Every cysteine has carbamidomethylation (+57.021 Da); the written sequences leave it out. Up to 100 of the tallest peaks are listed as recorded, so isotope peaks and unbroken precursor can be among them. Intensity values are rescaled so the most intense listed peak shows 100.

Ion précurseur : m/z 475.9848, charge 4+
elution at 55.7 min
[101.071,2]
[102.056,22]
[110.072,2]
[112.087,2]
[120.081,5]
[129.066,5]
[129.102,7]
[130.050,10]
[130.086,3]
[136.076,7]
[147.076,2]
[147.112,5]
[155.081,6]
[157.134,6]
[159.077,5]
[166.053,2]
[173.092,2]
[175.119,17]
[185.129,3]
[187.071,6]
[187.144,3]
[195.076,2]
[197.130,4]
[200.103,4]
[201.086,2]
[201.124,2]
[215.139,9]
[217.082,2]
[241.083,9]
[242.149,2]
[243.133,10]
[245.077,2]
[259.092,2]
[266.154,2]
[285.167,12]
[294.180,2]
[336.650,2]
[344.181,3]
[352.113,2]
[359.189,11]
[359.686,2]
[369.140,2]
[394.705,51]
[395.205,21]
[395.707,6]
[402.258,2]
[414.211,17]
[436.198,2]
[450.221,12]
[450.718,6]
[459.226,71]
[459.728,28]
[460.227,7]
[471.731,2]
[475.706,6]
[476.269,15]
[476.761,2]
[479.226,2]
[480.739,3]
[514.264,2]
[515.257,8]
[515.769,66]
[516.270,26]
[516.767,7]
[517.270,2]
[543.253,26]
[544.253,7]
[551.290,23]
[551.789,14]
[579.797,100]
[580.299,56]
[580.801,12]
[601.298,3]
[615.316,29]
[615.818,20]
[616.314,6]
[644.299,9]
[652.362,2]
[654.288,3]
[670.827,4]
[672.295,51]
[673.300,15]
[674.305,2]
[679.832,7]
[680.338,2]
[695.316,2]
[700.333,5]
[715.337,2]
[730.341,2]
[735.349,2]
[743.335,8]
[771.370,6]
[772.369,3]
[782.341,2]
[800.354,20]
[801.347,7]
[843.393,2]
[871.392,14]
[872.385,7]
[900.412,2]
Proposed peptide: RQEEEAGALEAGEEARR (very high)
Explained intensity: 88%; Backbone bonds with an ion: 13 of 16; Organism: Homo sapiens; Measured neutral mass: 1899.910 Da; Stretches of unproven order: R1-Q2, G12-E13, A15-R16
Peak labels:
y1 175.119
y3 402.258
y4²⁺ 266.154
y6²⁺ 359.189
y7²⁺ 394.705
y8²⁺ 459.226
y9²⁺ 515.769
y9³⁺ 344.181
y10²⁺ 551.290
y11²⁺ 579.797
y12²⁺ 615.316
y13²⁺ 679.832
b2 285.167
b3 414.211
b4 543.253
b5 672.295
b5²⁺ 336.650
b6 743.335
b7 800.354
b8 871.392
b8²⁺ 436.198
y6-NH3 700.333
y7-NH3 771.370
y8-NH3 900.412
y8-H2O²⁺ 450.221
y13-H2O²⁺ 670.827
y14-H2O²⁺ 735.349
b5-H2O 654.288
b7-H2O 782.341
a4 515.257
a5 644.299
a6 715.337
a8 843.393
precursor-NH3⁴⁺ 471.731
AG internal 129.066
AL-CO internal 157.134
GE-CO internal 159.077
EA-CO internal 173.092
AL internal 185.129
GE internal 187.071
AGA internal 200.103
EA internal 201.086
LE-CO internal 215.139
EE-H2O internal 241.083
GAL internal 242.149
LE internal 243.133
EE internal 259.092
immonium Q 101.071
immonium E 102.056
immonium R-NH3 112.087
y7²⁺ iso1 395.205
y7²⁺ iso2 395.707
y8-H2O²⁺ iso1 450.718
y8²⁺ iso1 459.728
y8²⁺ iso2 460.227
y9²⁺ iso1 516.270
y9²⁺ iso2 516.767
y9²⁺ iso3 517.270
b4 iso1 544.253
y10²⁺ iso1 551.789
y11²⁺ iso1 580.299
y11²⁺ iso2 580.801
y12²⁺ iso1 615.818
b5 iso1 673.300
b5 iso2 674.305
y13²⁺ iso1 680.338
y7-NH3 iso1 772.369

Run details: The sample comes from Homo sapiens. Sample details: material: colorectal tissue, microdissected cells (FFPE); clinical group: adenoma. The proteins had been digested by trypsin. Fragmentation mode: HCD.